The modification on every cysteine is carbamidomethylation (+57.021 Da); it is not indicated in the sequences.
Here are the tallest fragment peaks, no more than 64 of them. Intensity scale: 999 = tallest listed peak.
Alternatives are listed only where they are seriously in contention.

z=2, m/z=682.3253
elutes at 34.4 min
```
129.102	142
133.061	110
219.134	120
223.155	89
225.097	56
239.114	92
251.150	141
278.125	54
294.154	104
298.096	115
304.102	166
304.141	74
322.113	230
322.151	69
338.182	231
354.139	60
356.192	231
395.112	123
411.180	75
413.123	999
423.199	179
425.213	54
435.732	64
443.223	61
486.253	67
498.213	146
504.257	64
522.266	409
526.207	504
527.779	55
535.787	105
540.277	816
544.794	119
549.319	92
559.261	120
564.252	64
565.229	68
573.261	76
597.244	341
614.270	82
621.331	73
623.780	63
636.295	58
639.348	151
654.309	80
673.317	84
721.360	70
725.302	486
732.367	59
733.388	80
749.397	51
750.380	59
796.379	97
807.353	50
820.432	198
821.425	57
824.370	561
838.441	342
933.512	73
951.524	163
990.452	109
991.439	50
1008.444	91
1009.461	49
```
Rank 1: DCHLAQVPSHTV
ID confidence: 99%
PTMs: only the fixed ones; Calculated monoisotopic mass: 1362.6350 Da; Precursor mass error: +0.7 ppm; Intensity explained: 79%; Backbone bonds with an ion: 10 of 11; Residues whose order the peaks leave open: D1-C2
Peaks accounted for: y2 (219.134); y3 (356.192); y4 (443.223); y5 (540.277); y6 (639.348); y8 (838.441); y9 (951.524); y10++ (544.794); b3 (413.123); b4 (526.207); b5 (597.244); b6 (725.302); b7 (824.370); b10++ (573.261); b11++ (623.780); y3-H2O (338.182); y4-H2O (425.213); y5-H2O (522.266); y6-H2O (621.331); y7-H2O (749.397); y7-NH3 (750.380); y8-H2O (820.432); y9-H2O (933.512); y10-H2O++ (535.787); b3-H2O (395.112); b9-H2O (990.452); b10-H2O++ (564.252); a4 (498.213); a7 (796.379); precursor-H2O++ (673.317); internal HL-CO (223.155); internal SH (225.097); internal HT (239.114); internal HL (251.150); internal CH (298.096); internal PSH-H2O (304.141); internal PSH (322.151); internal CHL (411.180); internal PSHT (423.199)

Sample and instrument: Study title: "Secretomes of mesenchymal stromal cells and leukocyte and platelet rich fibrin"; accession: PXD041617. Organism: Homo sapiens. The proteins were cleaved with trypsin. How were the spectra acquired? On LTQ Orbitrap Elite, using HCD.